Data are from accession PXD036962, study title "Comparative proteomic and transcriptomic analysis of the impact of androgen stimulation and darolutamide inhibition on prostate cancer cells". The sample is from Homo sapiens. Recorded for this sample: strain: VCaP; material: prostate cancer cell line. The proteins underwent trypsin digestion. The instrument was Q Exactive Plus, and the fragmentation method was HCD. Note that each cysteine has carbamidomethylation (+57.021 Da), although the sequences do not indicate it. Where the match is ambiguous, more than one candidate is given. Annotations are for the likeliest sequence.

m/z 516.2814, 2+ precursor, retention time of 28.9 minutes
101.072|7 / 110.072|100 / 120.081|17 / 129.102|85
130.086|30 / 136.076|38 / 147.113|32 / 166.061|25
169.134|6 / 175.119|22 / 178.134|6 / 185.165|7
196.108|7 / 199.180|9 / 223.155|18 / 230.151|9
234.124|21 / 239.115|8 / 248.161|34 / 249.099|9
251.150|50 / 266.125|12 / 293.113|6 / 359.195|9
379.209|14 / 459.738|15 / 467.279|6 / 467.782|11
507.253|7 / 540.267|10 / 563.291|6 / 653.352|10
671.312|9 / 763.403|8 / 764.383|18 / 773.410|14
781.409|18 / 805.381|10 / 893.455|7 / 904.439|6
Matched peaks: {"110.072": "imm(H)", "129.102": "y1-H2O", "251.150": "b2", "136.076": "imm(Y)", "248.161": "y2", "147.113": "y1", "130.086": "y1-NH3", "781.409": "y6", "223.155": "a2", "764.383": "y6-NH3", "459.738": "y7++", "379.209": "b3", "266.125": "int(HQ)", "653.352": "y5", "540.267": "y4", "230.151": "y2-H2O", "359.195": "y3-H2O", "763.403": "y6-H2O", "101.072": "imm(Q)", "293.113": "int(YE)"}
Putative peptide: LHQLYETK (0.99)
Modifications: none
Error: +3.4 ppm
Backbone bonds with an ion: 6 of 7
Protein's organism: Homo sapiens
Observed mass: 1030.548 Da
Order not shown by the fragments: Y5-E6